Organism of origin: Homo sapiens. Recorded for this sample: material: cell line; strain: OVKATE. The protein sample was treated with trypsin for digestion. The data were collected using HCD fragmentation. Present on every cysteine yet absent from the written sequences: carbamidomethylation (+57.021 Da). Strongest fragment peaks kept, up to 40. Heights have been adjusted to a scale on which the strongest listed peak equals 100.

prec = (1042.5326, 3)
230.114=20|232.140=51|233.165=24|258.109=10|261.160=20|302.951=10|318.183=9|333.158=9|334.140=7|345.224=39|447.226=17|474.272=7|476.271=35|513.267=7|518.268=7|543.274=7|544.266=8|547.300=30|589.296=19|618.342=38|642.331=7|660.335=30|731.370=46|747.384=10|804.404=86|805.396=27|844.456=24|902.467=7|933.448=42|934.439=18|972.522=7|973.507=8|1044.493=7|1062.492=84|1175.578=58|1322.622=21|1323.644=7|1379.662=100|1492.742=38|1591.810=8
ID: LFADAAAALQGFQTQVLGFIEEGEAAMLGR via the M+1 peak [probable, 90%]
Chemical formula: C140H218N36O43S; Monoisotopic mass: 3123.5699 Da; Cleavages seen: 22 of 29; Protein: E3 ubiquitin-protein ligase TRIM47 (TRIM47, Q96LD4); Taxon: Homo sapiens; Residues whose order the peaks leave open: L1-F2, A3-D4, G11-Q15, G29-R30
Peak assignments:
232.140  y2
345.224  y3
476.271  y4
547.300  y5
618.342  y6
747.384  y7
804.404  y8
933.448  y9
1062.492  y10
1175.578  y11
1322.622  y12
1379.662  y13
1492.742  y14
1591.810  y15
261.160  b2
447.226  b4
518.268  b5
589.296  b6
660.335  b7
731.370  b8
844.456  b9
972.522  b10
1044.493  y10-H2O
902.467  y17-NH3++
642.331  b7-H2O
233.165  a2
230.114  int(QT)
258.109  int(ADA)
318.183  int(LGF)
333.158  int(QGF)
334.140  int(FAD)